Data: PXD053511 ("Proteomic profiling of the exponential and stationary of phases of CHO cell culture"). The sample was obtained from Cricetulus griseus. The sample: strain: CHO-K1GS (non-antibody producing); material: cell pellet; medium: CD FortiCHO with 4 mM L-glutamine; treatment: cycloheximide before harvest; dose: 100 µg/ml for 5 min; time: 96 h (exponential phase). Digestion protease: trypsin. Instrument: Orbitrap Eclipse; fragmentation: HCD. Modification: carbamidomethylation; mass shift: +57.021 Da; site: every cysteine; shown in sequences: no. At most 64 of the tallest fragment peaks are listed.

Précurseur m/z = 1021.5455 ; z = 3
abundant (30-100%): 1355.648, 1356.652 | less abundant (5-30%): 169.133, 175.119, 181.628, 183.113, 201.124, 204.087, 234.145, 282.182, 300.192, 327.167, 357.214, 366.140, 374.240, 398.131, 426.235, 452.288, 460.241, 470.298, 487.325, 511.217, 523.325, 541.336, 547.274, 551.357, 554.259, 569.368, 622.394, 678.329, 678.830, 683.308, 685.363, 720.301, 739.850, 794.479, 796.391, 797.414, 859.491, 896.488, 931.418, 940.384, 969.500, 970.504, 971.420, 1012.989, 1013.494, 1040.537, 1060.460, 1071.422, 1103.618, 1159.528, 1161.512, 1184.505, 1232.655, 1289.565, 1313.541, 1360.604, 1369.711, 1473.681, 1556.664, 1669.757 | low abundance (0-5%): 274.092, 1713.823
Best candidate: VTVLGVATAPTQVLSNGVPVSNFTYSPESK, 90%
Mods: none | Chemical formula: C137H220N34O45 | Precursor error: +5.7 ppm | Bonds covered: 9 of 29 | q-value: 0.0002 | Residues the ladder does not order: V1-T2, L4-G5, A7-V18, P19-V20, S21-Y25, P27-E28, S29-K30
Fragment assignments: [(183.113, "b2-18"), (201.124, "b2"), (234.145, "y2"), (282.182, "b3-18"), (300.192, "b3"), (327.167, "internal PTQ"), (426.235, "internal PTQV"), (452.288, "b5-18"), (460.241, "y4"), (470.298, "b5"), (547.274, "y5"), (551.357, "b6-18"), (569.368, "b6"), (622.394, "b7-18"), (678.329, "y12^2"), (678.830, "y12^2 isotope"), (794.479, "b9-18"), (1159.528, "y10"), (1355.648, "y12"), (1356.652, "y12 isotope")]